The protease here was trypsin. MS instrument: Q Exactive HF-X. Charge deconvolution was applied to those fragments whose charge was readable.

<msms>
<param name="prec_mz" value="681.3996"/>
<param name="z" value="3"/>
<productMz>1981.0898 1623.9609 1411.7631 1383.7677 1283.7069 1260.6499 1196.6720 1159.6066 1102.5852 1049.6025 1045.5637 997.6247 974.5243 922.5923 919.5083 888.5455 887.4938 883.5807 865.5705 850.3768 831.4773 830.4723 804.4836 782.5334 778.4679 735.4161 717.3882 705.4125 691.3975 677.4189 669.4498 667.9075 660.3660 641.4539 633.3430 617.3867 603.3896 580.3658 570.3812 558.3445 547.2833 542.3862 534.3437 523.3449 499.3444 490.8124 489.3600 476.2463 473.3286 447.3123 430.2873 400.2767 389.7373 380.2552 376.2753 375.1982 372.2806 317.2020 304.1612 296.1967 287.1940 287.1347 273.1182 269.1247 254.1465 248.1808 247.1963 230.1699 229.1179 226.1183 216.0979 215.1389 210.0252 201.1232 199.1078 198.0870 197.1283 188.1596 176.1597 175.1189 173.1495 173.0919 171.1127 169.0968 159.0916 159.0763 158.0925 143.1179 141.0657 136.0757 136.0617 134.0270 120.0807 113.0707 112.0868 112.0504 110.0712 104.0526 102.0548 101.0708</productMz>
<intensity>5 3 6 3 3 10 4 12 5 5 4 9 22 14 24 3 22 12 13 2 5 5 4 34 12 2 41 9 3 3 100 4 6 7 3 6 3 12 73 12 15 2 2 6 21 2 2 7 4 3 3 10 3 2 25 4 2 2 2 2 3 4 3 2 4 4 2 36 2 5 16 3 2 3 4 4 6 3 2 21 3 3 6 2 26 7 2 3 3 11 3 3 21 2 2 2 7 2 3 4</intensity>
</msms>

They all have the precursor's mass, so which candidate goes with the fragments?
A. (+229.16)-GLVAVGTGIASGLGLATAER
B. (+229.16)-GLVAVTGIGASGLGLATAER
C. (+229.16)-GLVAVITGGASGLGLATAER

C ((+229.16)-GLVAVITGGASGLGLATAER). Per candidate, the matched b and y ions number 17 for A, 18 for B and 22 for C.

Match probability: 0.99
Explained peaks:
102.0548 imm. E
112.0868 imm. R-NH3
141.0657 internal TG-H2O
143.1179 internal VA-CO
158.0925 y1-NH3
159.0763 internal TG
171.1127 internal VA
173.0919 internal AT
175.1189 y1
197.1283 internal IT-H2O
198.0870 internal TGG-H2O
215.1389 internal IT
216.0979 internal TGG
230.1699 tag ion
273.1182 internal GGAS
287.1347 y2-NH3
287.1940 b1
304.1612 y2
372.2806 a2
375.1982 y3
400.2767 b2
476.2463 y4
499.3444 b3
542.3862 a4
547.2833 y5
570.3812 b4
641.4539 a5
660.3660 y6
669.4498 b5
717.3882 y7
782.5334 b6
830.4723 y8
865.5705 b7-H2O
883.5807 b7
887.4938 y9
922.5923 b8-H2O
974.5243 y10
997.6247 b9
1045.5637 y11
1102.5852 y12
1159.6066 y13
1260.6499 y14